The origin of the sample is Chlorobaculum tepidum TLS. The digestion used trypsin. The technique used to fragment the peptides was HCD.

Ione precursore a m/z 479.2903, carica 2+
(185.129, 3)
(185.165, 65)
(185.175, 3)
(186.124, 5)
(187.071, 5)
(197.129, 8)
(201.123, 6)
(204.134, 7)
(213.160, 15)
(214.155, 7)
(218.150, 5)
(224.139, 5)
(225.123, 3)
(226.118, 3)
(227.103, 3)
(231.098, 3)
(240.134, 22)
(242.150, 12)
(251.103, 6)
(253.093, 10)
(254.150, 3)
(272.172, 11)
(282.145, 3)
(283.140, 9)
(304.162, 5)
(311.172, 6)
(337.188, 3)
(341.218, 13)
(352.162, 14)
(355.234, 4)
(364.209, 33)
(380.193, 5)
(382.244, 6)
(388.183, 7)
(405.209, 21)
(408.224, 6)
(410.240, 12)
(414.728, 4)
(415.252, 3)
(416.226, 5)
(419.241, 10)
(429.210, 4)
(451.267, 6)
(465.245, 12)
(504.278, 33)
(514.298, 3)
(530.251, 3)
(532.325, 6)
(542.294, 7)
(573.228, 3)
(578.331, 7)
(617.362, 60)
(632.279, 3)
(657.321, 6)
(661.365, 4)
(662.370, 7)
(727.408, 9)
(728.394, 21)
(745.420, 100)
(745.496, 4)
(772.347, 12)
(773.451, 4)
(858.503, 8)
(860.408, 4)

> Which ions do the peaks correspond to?
- y2+ +ER, 304.162
- y3+ +T, 405.209
- y4+ +V, 504.278
- y5+ +L, 617.362
- y6+ +Q, 745.420
- y7+ +I, 858.503
- b2+ +VI, 213.160
- b3+ +Q, 341.218
- y3-NH3+, 388.183
- y6-H2O+, 727.408
- y6-NH3+, 728.394
- y6-H2O++, 364.209
- a2+, 185.165
- int(VT), 201.123
- int(IQ-CO), 214.155
- int(TE), 231.098
- int(IQ), 242.150
- int(IQL), 355.234

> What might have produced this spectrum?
{"VIQLVTER": "near certain"}

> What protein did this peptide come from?
ATP-dependent RecD2 DNA helicase (recD2, Q8KCL3), residues 533 to 540.